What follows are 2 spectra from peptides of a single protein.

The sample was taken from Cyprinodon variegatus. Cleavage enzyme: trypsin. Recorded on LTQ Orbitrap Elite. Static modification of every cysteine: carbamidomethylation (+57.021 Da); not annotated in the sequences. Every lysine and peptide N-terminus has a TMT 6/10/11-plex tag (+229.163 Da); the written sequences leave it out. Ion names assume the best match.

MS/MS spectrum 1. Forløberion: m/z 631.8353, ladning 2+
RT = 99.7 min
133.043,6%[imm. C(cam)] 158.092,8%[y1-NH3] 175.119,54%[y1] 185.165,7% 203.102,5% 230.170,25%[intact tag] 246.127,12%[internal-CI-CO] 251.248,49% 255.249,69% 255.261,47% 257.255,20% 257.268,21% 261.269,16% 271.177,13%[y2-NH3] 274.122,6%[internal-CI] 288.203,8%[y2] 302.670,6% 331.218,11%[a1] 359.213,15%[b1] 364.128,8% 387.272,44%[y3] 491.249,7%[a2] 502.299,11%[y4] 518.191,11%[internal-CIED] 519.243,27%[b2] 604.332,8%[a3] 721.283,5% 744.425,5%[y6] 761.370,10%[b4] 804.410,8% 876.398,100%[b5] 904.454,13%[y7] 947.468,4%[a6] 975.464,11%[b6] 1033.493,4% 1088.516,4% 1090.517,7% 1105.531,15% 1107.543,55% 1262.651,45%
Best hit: ECIEDVIR
Confidence: near certain

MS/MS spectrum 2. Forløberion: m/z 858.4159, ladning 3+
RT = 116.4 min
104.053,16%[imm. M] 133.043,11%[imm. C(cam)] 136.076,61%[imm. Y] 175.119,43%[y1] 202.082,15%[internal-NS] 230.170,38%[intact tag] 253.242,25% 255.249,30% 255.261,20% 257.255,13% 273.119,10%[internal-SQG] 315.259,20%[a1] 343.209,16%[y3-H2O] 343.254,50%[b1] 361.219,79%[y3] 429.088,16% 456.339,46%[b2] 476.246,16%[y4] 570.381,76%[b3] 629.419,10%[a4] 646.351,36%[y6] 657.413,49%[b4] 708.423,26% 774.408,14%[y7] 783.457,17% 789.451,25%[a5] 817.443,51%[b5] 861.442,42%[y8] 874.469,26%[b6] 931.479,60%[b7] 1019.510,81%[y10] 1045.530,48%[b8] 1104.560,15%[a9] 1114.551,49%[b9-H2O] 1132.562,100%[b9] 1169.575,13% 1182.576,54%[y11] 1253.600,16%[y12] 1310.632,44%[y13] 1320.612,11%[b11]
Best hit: ILNSCGGNSMGAYSASQGIDSVR
Confidence: near certain

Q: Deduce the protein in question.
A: alanine transaminase (A0A3Q2EGZ6).

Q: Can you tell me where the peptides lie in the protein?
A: ILNSCGGNSMGAYSASQGIDSVR (131-153), ECIEDVIR (273-280).

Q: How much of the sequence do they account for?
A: Coverage: 31 of 516 residues, 6%.